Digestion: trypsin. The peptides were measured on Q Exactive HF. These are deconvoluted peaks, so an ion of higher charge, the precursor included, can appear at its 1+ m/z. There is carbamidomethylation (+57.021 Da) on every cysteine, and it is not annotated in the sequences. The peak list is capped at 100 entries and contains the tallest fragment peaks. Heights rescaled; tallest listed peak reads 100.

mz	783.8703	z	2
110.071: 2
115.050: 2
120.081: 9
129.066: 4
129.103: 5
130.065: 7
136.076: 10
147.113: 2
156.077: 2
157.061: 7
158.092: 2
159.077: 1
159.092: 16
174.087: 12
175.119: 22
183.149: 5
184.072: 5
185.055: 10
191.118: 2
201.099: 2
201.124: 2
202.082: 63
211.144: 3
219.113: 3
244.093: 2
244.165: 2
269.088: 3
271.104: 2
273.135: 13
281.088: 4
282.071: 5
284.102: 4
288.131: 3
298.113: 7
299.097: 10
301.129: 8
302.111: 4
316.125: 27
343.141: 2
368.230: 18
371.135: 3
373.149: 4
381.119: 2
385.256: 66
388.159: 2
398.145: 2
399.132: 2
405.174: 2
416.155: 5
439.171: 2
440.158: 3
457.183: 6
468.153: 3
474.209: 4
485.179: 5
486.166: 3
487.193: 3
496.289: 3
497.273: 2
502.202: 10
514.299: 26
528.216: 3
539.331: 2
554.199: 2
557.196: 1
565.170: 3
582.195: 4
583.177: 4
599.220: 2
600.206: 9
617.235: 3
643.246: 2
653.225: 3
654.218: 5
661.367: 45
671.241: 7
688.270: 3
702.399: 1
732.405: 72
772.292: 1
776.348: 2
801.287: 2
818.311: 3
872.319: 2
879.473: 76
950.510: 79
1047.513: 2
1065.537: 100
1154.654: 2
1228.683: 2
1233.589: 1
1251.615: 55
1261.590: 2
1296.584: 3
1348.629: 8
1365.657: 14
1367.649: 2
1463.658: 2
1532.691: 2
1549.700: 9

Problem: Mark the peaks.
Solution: {"immonium F": 120.081, "y1-17": 158.092, "immonium W": 159.092, "a2": 174.087, "y1": 175.119, "internal PI-28": 183.149, "b2-18": 184.072, "b2-17": 185.055, "internal AF-28": 191.118, "b2": 202.082, "internal PI": 211.144, "internal AF": 219.113, "internal NW-28": 273.135, "a3": 288.131, "b3-18": 298.113, "b3-17": 299.097, "internal NW": 301.129, "internal WD": 302.111, "b3": 316.125, "y3-17": 368.230, "internal WDA": 373.149, "y3": 385.256, "internal SNW": 388.159, "internal DAFA": 405.174, "internal NWD": 416.155, "a4": 474.209, "b4-17": 485.179, "internal NWDA": 487.193, "y4-18": 496.289, "y4-17": 497.273, "b4": 502.202, "y4": 514.299, "b5-18": 599.220, "b5-17": 600.206, "b5": 617.235, "y5": 661.367, "b6-17": 671.241, "b6": 688.270, "y6": 732.405, "b7-17": 818.311, "y7": 879.473, "y8": 950.510, "y9": 1065.537, "y10": 1251.615, "y11-17": 1348.629, "y11": 1365.657}

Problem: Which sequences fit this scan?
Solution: NSNWDAFAFEPIR, confident, 99%

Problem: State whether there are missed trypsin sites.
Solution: Zero missed sites.